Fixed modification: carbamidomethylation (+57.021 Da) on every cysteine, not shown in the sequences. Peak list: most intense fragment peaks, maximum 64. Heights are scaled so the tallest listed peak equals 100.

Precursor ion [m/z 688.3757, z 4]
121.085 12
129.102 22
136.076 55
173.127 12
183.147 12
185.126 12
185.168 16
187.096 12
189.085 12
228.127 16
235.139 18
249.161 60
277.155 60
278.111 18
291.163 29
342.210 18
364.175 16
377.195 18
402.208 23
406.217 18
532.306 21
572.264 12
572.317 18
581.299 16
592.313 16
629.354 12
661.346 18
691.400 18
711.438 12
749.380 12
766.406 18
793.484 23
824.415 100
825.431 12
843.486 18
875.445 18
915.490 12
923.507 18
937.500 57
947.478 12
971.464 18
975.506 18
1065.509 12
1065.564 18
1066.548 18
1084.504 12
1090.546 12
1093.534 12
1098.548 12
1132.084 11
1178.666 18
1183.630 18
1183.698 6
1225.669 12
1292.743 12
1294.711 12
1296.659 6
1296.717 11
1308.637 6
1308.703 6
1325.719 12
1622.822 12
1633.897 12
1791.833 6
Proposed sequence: YLLVNYVHDVKDILQLYELQSGK
Match confidence: 90%
Calculated mass: 2749.4691 Da | Measured neutral mass: 2749.474 Da | Order taken from the database: Y1-L2, L3-Y6, V7-D9, V10-L14, L19-Q20, S21-K23
Identified fragments: y3 at 291.163; y5 at 532.306; y6 at 661.346; y7 at 824.415; y8 at 937.500; y9 at 1065.564; y14 at 1633.897; y21+++ at 825.431; b2 at 277.155; b6 at 766.406; y1-H2O at 129.102; y10-NH3++ at 581.299; b6-NH3 at 749.380; a2 at 249.161; Imm-Y at 136.076

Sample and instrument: The sample was taken from Cyprinus carpio. Sample conditions: material: skin mucus; treatment: non-exposed control; group: non-exposed control. Digestion was done with trypsin. Data acquired on TripleTOF 5600.